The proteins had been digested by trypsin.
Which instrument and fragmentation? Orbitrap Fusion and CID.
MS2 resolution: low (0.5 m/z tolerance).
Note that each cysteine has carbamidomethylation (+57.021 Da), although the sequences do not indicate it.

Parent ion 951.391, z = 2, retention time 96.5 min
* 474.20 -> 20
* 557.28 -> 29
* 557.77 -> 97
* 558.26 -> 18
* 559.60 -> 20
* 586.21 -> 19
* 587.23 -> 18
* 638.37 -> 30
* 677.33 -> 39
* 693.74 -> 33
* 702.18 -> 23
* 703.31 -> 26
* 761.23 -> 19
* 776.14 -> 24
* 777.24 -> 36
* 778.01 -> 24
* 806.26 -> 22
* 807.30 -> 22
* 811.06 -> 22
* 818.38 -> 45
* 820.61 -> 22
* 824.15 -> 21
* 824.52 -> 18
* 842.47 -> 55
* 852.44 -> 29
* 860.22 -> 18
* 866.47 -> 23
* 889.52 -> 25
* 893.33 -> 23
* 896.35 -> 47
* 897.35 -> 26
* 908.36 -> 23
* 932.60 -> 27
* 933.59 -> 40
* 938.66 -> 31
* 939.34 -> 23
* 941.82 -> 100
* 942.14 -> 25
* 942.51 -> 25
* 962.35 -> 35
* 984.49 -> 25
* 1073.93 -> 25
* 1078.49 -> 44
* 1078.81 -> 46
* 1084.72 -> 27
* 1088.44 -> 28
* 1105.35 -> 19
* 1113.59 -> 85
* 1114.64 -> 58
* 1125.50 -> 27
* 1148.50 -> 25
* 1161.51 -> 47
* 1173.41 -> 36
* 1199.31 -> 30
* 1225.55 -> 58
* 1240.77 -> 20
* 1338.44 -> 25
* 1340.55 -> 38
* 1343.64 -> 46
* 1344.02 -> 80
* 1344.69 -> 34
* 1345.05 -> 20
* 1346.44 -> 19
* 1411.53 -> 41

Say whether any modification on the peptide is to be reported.
Yes: oxidation on M8 and oxidation on M14.

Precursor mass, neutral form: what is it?
Applying (m/z − 1.00728) × 2 yields 1900.767 Da.

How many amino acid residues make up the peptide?
Residues: 16.

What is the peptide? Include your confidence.
AFTGNADM(+15.99)PYDFFM(+15.99)SR (0.99)

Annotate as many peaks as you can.
* 474.20 = b5-NH3
* 677.33 = b7
* 703.31 = y5
* 806.26 = b8-H2O
* 818.38 = y6
* 842.47 = y14++
* 942.51 = precursor-H2O++
* 1078.49 = y8
* 1225.55 = y9
* 1340.55 = y10
* 1346.44 = b12
* 1411.53 = y11

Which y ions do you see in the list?
y5, y6, y8, y9, y10, y11 and y14.